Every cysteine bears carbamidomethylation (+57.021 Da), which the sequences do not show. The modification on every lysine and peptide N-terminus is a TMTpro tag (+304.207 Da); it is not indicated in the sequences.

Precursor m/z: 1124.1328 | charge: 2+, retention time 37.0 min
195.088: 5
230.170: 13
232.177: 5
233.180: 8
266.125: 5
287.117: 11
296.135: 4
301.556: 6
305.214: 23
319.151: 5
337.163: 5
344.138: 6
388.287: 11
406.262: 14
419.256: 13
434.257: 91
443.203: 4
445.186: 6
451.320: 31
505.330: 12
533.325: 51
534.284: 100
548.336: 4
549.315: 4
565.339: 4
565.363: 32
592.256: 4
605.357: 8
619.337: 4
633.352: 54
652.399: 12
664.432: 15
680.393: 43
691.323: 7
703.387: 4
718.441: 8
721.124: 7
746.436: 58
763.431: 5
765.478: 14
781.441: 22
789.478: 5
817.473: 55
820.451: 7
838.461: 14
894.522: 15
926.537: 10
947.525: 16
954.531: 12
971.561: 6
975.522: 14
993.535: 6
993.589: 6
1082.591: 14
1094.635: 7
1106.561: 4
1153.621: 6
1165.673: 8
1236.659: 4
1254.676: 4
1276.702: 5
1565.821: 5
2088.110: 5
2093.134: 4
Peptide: NDVLAHQATVETVNK, near certain
Mods: only the fixed ones
Calculated mass: 2246.2516 Da
Intensity explained: 54%
Backbone bonds with an ion: 14 of 14
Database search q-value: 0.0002
Source protein: Microtubule-actin cross-linking factor 1 (Macf1, D3ZHV2)
Position in protein: 4313-4327
Organism: Rattus norvegicus
Precursor neutral mass: 2246.251 Da
Order not fixed by the main ion series: none
Explained peaks: 534.284 -> b2, 746.436 -> b4, 817.473 -> b5, 633.352 -> b3, 565.363 -> y2, 451.320 -> y1, 305.214 -> tag ion, 894.522 -> y5, 664.432 -> y3, 1082.591 -> b7, 765.478 -> y4, 419.256 -> b1, 954.531 -> b6, 926.537 -> a6, 605.357 -> a3, 1165.673 -> y8, 718.441 -> a4, 1094.635 -> y7, 1153.621 -> b8, 993.589 -> y6, 266.125 -> int(HQ), 789.478 -> a5, 337.163 -> int(AHQ), 1276.702 -> y9-NH3, 1565.821 -> b12-H2O, 1236.659 -> b9-H2O, 548.336 -> y2-NH3, 1254.676 -> b9

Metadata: organism=Rattus norvegicus. Digestion: trypsin. MS2 spectra: HCD, acquired on Orbitrap Fusion.